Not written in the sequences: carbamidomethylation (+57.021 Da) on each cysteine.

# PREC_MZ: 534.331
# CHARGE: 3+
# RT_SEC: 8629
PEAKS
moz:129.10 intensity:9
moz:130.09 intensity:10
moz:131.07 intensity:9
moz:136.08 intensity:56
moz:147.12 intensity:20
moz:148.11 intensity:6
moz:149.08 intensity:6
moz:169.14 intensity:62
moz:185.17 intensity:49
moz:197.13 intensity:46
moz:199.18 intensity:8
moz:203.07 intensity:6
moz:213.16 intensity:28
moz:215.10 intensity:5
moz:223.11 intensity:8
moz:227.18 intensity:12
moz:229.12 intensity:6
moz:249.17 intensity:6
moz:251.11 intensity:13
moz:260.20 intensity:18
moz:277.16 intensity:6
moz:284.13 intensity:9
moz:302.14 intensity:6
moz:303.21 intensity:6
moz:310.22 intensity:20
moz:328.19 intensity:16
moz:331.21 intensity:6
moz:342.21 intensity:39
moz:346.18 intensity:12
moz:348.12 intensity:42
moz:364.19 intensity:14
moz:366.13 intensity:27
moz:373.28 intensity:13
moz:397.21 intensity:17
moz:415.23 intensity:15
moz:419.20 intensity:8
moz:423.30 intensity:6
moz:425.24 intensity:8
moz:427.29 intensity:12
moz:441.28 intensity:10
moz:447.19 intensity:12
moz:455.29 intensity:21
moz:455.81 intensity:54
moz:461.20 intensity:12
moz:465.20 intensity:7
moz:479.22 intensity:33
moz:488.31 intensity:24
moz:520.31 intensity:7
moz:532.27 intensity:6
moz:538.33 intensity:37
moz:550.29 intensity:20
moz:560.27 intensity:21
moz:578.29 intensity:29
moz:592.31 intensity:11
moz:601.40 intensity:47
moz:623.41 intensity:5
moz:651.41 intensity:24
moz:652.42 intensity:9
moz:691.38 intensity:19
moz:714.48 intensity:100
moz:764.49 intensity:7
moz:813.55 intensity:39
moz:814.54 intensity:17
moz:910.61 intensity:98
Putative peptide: IVDSYLPVILDIIK
Confidence: very strong, 99%
Not ruled out: nothing close
Chemical formula: C77H129N15O21 | Calculated mass: 1599.9487 Da | Intensity explained: 84% | Bonds covered: 12 of 13 | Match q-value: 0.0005 | Protein: Prosaposin (PSAP, P07602) | Organism: Homo sapiens | Precursor neutral mass: 1599.971 Da | Specificity: one end was not made by the enzyme
Fragment annotation: 147.12: y1; 260.20: y2; 373.28: y3; 488.31: y4; 601.40: y5; 714.48: y6; 813.55: y7; 910.61: y8; 455.81: y8++; 213.16: b2; 328.19: b3; 415.23: b4; 578.29: b5; 691.38: b6; 129.10: y1-H2O; 130.09: y1-NH3; 397.21: b4-H2O; 560.27: b5-H2O; 185.17: a2; 550.29: a5; 169.14: PV-CO internal; 197.13: PV internal; 199.18: IL-CO internal; 203.07: DS internal; 215.10: VD internal; 223.11: SY-CO internal; 227.18: IL internal; 229.12: LD internal; 251.11: SY internal; 277.16: YL internal; 284.13: VDS-H2O internal; 302.14: VDS internal; 310.22: LPV internal; 342.21: ILD internal; 348.12: DSY-H2O internal; 366.13: DSY internal; 441.28: VILD internal; 455.29: ILDI internal; 465.20: VDSY internal; 479.22: DSYL internal; 538.33: PVILD internal; 136.08: imm. Y

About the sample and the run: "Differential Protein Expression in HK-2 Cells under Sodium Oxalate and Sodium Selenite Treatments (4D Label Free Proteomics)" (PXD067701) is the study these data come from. The specimen is from Homo sapiens. Recorded for this sample: strain: HK-2; material: cells. Proteins were subjected to digestion with trypsin. Instrument = Q Exactive; fragmentation = HCD.